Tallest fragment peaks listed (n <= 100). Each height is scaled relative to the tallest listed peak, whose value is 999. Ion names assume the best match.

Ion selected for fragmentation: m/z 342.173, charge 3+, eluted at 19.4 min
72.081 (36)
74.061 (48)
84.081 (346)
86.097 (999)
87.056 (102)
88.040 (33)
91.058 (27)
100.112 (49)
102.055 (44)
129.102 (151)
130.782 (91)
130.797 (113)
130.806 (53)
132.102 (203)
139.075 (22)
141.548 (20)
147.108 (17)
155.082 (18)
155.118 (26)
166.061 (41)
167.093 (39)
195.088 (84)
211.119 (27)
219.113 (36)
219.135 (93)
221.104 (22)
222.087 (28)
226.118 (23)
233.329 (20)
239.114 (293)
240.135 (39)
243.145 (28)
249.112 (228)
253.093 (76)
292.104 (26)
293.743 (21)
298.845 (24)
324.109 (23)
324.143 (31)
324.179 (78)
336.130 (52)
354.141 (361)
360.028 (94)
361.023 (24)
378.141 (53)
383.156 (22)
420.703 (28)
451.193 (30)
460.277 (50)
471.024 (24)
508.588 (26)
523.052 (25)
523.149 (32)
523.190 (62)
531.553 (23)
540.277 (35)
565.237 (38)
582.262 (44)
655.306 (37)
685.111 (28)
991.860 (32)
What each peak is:
  132.102 y1 +L
  460.277 y4 +KEA
  239.114 b2 +TH
  354.141 b3 +D
  451.193 b4 +P
  565.237 b5 +N
  221.104 b2-H2O
  336.130 b3-H2O
  74.061 a1
  211.119 a2
  243.145 int. NK
  253.093 int. HD
  540.277 int. PNKEA
  84.081 imm(K-NH3)
  86.097 imm(L/I)
  87.056 imm(N)
  88.040 imm(D)
  102.055 imm(E)
Best candidate: THDPNKEAL, probability 0.99
Formula: C43H69N13O16
Calculated monoisotopic mass: 1023.4985 Da
Intensity explained: 58%
From protein: Zinc finger protein PLAGL2 (PLAGL2, Q9UPG8)
Neutral mass: 1023.497 Da
Residues whose order the peaks leave open: T1-H2, K6-A8

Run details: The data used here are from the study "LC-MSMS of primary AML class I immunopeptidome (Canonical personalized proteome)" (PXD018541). The sample was sourced from Homo sapiens. Experimental condition: material: leukemic blasts; clinical group: acute myeloid leukemia; extract: MHC class I peptides. The spectra come from peptides that were not subjected to protease digestion. Instrument for these spectra: Q Exactive HF.